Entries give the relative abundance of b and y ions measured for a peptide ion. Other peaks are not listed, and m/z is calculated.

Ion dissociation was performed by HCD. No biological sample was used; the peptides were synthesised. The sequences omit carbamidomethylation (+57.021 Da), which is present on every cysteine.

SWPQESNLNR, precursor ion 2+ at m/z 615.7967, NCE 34
```text
(175.1190,23.8) y1
(274.1186,19.7) b2
(289.1619,4.5) y2
(302.1641,1.0) y5²⁺
(402.2459,2.5) y3
(430.7147,1.6) y7²⁺
(479.2411,75.0) y8²⁺
(516.2889,4.3) y4
(603.3209,24.7) y5
(732.3635,60.9) y6
(860.4221,39.5) y7
(957.4749,100.0) y8
```

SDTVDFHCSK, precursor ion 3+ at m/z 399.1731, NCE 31
```text
(147.1128,33.0) y1
(203.0663,46.4) b2
(234.1448,7.1) y2
(266.1208,15.3) y4²⁺
(304.1139,3.3) b3
(339.6550,33.9) y5²⁺
(394.1755,39.1) y3
(397.1685,33.0) y6²⁺
(403.1823,0.4) b4
(446.7027,25.7) y7²⁺
(481.6873,3.7) b8²⁺
(497.2266,35.4) y8²⁺
(518.2093,0.4) b5
(531.2344,35.3) y4
(554.7401,14.8) y9²⁺
(678.3028,25.8) y5
(793.3298,100.0) y6
(892.3982,12.4) y7
```

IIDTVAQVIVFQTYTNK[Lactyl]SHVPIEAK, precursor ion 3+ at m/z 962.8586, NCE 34
```text
(147.1128,20.7) y1
(218.1499,16.2) y2
(227.1754,40.2) b2
(342.2024,18.0) b3
(347.1925,8.5) y3
(443.2500,23.1) b4
(557.3293,100.0) y5
(656.3978,12.2) y6
(793.4567,9.0) y7
(880.4887,9.6) y8
(1295.6954,20.6) y11
(1458.7587,11.4) y12
(1559.8064,19.5) y13
```

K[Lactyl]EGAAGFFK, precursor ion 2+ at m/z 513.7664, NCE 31
```text
(147.1128,37.1) y1
(294.1812,34.3) y2
(320.6763,1.5) y6²⁺
(330.1660,16.3) b2
(387.1874,9.6) b3
(441.2496,8.9) y3
(498.2711,13.7) y4
(529.2617,2.0) b5
(569.3082,18.0) y5
(586.2831,2.0) b6
(640.3453,11.6) y6
(697.3668,100.0) y7
(826.4094,39.9) y8
(880.4199,6.7) b8
```

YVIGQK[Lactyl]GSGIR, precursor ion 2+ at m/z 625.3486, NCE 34
```text
(175.1190,18.7) y1
(263.1390,40.2) b2
(288.2030,2.8) y2
(345.2007,1.2) y6²⁺
(345.2245,4.9) y3
(381.2133,1.1) b6²⁺
(409.2299,1.6) y7²⁺
(409.7240,1.2) b7²⁺
(432.2565,5.2) y4
(433.2445,1.5) b4
(437.7407,3.1) y8²⁺
(489.2780,27.6) y5
(494.2827,9.5) y9²⁺
(689.3940,24.6) y6
(817.4526,10.0) y7
(818.4407,4.0) b7
(874.4741,100.0) y8
(987.5582,81.0) y9
(1086.6266,4.7) y10
```

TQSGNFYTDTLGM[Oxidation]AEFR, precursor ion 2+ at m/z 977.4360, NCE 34
```text
(175.1190,100.0) y1
(230.1135,16.0) b2
(317.1456,12.7) b3
(322.1874,21.6) y2
(488.2100,63.8) b5
(635.2784,88.5) b6
```

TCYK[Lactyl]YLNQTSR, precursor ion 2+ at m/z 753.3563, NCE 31
```text
(175.1190,15.2) y1
(262.1510,14.9) y2
(363.1987,19.2) y3
(394.6678,1.3) b5²⁺
(491.2572,11.1) y4
(541.2855,7.5) y8²⁺
(605.3002,41.5) y5
(622.7844,1.5) b9²⁺
(622.8171,2.7) y9²⁺
(718.3842,54.9) y6
(881.4476,100.0) y7
(1081.5636,60.7) y8
(1244.6270,71.4) y9
```

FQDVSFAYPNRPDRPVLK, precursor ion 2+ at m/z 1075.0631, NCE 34
```text
(260.1969,8.5) y2
(276.1343,30.8) b2
(391.1612,53.6) b3
(456.3181,16.5) y4
(490.2296,10.2) b4
(612.4191,100.0) y5
(713.4017,7.8) y12²⁺
(795.3672,9.5) b7
(824.4988,21.4) y7
(847.4077,24.2) b14²⁺
(879.9861,86.2) y15²⁺
(945.4683,8.4) b16²⁺
(1002.0103,7.4) b17²⁺
(1325.6273,11.0) b11
(1537.7070,83.6) b13
```

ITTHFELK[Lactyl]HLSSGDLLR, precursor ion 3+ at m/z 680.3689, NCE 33
```text
(175.1190,16.7) y1
(215.1390,7.0) b2
(288.2030,2.5) y2
(401.2871,26.5) y3
(453.2456,6.3) b4
(499.2749,18.0) y9²⁺
(521.7820,2.7) b8²⁺
(573.3355,8.9) y5
(590.3115,17.2) b9²⁺
(599.3329,7.0) y10²⁺
(600.3140,4.8) b5
(646.8535,5.7) b10²⁺
(655.8750,5.1) y11²⁺
(660.3675,20.5) y6
(720.3963,7.2) y12²⁺
(729.3566,11.1) b6
(747.3995,100.0) y7
(793.9305,24.6) y13²⁺
(819.9097,5.9) b14²⁺
(842.4407,13.4) b7
(860.4836,65.9) y8
(862.4600,15.9) y14²⁺
(876.4518,2.5) b15²⁺
(912.9838,9.7) y15²⁺
(963.5076,6.6) y16²⁺
(997.5425,32.7) y9
(1042.5568,24.2) b8
(1179.6157,3.9) b9
(1197.6586,6.2) y10
(1310.7427,6.2) y11
(1439.7853,6.5) y12
(1586.8536,2.9) y13
```

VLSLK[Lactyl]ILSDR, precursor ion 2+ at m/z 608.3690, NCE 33
```text
(175.1190,25.3) y1
(213.1598,9.2) b2
(290.1459,11.4) y2
(300.1918,5.1) b3
(402.2347,2.8) y6²⁺
(413.2758,16.7) b4
(490.2620,27.7) y4
(502.2928,37.6) y8²⁺
(603.3461,52.0) y5
(613.3920,4.2) b5
(803.4622,69.8) y6
(1003.5782,100.0) y8
```

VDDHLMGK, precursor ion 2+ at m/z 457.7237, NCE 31
```text
(147.1128,100.0) y1
(204.1343,32.0) y2
(215.1026,8.8) b2
(234.0979,2.0) b4²⁺
(293.1625,12.0) y5²⁺
(335.1747,14.9) y3
(350.6760,6.1) y6²⁺
(356.1602,3.2) b6²⁺
(408.1895,25.4) y7²⁺
(467.1885,11.6) b4
(580.2725,8.1) b5
(585.3177,27.0) y5
(700.3447,24.4) y6
(711.3130,15.8) b6
(768.3345,0.8) b7
(815.3716,51.6) y7
```

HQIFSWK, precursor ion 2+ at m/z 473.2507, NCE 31
```text
(147.1128,100.0) y1
(266.1248,90.1) b2
(284.1499,7.4) y4²⁺
(307.1583,2.4) b5²⁺
(333.1921,30.3) y2
(379.2088,26.6) b3
(404.7213,1.4) y6²⁺
(420.2242,28.9) y3
(526.2772,17.2) b4
(567.2925,38.7) y4
(613.3093,27.1) b5
(680.3766,46.9) y5
(799.3886,9.1) b6
(808.4352,43.3) y6
```